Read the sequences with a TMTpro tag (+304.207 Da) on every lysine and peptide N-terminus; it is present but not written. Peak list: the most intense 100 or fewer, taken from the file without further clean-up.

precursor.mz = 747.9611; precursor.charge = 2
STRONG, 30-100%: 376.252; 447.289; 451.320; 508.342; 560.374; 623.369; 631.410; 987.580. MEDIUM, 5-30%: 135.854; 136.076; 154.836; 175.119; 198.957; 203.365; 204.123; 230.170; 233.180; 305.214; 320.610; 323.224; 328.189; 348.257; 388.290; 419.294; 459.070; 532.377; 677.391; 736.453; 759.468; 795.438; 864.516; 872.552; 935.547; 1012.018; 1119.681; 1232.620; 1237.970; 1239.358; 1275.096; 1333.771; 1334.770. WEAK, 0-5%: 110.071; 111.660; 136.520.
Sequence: AAIAQLN(deam)GK
Probability: 99%
Not ruled out: none in contention
Modifications: deamidation on N7
Chemical formula: C54[13C]14H117N13[15N]4O19
Monoisotopic mass: 1493.9063 Da
Bonds covered: 8 of 8
Neutral mass: 1493.908 Da
What each peak is:
451.320  y1
508.342  y2
623.369  y3
736.453  y4
864.516  y5
935.547  y6
376.252  b1
447.289  b2
560.374  b3
631.410  b4
759.468  b5
872.552  b6
987.580  b7
348.257  a1
419.294  a2
532.377  a3
305.214  whole tag

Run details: Sample: Mus musculus. Recorded for this sample: strain: C57BL/6J; genotype: wild type; mixed in run: ages 6, 15, 24 and 30 months. Digested with trypsin. MS/MS acquired on Orbitrap Fusion Lumos.